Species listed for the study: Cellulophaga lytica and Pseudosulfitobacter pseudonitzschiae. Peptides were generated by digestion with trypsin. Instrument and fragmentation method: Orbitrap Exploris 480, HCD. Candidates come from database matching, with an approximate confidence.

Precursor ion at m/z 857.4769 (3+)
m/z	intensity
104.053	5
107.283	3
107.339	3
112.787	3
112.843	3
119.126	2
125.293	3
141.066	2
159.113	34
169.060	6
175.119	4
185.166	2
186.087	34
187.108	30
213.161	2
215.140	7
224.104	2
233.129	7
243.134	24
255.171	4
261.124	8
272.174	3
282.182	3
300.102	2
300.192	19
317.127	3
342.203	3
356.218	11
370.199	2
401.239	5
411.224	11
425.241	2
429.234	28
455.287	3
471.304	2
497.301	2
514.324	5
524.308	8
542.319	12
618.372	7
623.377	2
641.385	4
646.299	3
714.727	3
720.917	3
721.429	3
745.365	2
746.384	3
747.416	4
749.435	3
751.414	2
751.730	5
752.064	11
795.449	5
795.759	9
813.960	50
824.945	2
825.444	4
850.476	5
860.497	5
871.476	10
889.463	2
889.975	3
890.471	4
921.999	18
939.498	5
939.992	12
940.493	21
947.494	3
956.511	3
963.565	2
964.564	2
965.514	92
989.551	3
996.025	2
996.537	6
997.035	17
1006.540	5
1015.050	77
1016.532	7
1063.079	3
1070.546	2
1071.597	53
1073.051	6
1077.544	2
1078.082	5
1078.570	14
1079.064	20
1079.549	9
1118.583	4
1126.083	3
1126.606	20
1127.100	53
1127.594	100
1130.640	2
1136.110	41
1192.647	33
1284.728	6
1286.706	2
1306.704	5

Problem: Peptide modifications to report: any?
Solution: Nope.

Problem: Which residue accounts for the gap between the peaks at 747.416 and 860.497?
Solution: They sit 113.081 apart, and that matches leucine or isoleucine (L/I) (residue mass 113.084).

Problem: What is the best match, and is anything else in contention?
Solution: SVLELVSTDWRPVVELEFAKPR (99%)

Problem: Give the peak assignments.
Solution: 1127.594 [y19-NH3(2+)], 965.514 [y16(2+)], 1015.050 [y17(2+)], 1071.597 [y18(2+)], 1127.100 [y19-H2O(2+)], 813.960 [y13(2+)], 1136.110 [y19(2+)], 159.113 [a2], 1192.647 [y20(2+)], 187.108 [b2], 429.234 [b4], 243.134 [internal-LE], 300.192 [b3], 921.999 [y15(2+)], 542.319 [b5], 356.218 [internal-LEL], 411.224 [b4-H2O], 871.476 [y14(2+)], 524.308 [b5-H2O], 618.372 [y5], 215.140 [internal-LE-CO], 1284.728 [y11], 860.497 [y7], 401.239 [a4], 514.324 [a5], 1006.540 [y17-NH3(2+)], 175.119 [y1], 747.416 [y6], 641.385 [b6], 720.917 [y12(2+)], 989.551 [y8], 455.287 [internal-VLEL], 956.511 [y16-H2O(2+)], 272.174 [y2], 342.203 [internal-VLE], 1063.079 [y18-NH3(2+)], 282.182 [b3-H2O], 213.161 [internal-VL], 623.377 [b6-H2O], 185.166 [internal-VL-CO], 471.304 [y4], 425.241 [internal-PVVE]
Apparently also in the isolation window: ANMPYITERWPGGMLTNFVTIR [z=3] - 186.087 [b2], 317.127 [b3], 749.435 [y6], 850.476 [y7], 963.565 [y8]